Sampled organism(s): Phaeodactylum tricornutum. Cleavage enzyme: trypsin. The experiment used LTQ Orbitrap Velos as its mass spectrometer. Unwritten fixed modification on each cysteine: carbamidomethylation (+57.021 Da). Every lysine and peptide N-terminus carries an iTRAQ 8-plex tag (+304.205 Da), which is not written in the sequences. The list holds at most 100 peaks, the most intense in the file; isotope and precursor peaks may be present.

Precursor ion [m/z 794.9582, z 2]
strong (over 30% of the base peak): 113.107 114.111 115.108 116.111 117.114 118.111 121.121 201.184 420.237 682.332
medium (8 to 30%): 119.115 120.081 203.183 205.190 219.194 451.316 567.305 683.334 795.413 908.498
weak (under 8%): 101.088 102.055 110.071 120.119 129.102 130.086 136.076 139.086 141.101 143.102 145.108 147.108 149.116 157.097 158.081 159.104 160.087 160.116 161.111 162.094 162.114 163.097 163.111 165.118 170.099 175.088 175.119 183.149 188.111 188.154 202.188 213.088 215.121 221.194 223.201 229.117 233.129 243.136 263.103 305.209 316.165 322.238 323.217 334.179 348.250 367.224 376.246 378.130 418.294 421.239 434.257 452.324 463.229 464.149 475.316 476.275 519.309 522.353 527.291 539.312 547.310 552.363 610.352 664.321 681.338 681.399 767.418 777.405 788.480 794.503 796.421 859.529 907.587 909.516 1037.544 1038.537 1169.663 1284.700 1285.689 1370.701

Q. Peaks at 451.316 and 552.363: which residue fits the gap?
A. The step is 101.047; threonine (T) has residue mass 101.048 and matches it.

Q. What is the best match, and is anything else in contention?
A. DFDILETK
Probability correct: 0.99
Other candidates: none

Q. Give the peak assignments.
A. y1 at 451.316 | y2 at 552.363 | y3 at 681.399 | y7 at 1169.663 | b1 at 420.237 | b2 at 567.305 | b3 at 682.332 | b5 at 908.498 | b6 at 1037.544 | b3-H2O at 664.321 | b4-H2O at 777.405 | a2 at 539.312 | immonium E at 102.055 | cleaved tag at 305.209 | reporter at 113.107 | reporter at 114.111 | reporter at 115.108 | reporter at 116.111 | reporter at 117.114 | reporter at 118.111 | reporter at 119.115 | reporter at 120.119 | reporter at 121.121 | b1 isotope at 421.239 | b3 isotope at 683.334

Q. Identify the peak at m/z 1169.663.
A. For m/z 1169.663, the assignment is y7: the last 7 residues (FDILETK), charge 1+.

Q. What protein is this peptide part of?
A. Single-stranded DNA-binding protein (PTTT1_LOCUS37272, A0A8J9T8Y4), residues 106 to 113.

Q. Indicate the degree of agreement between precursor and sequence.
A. Expected m/z 794.9558; deviation +3.1 ppm.

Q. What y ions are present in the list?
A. y1, y2, y3 and y7.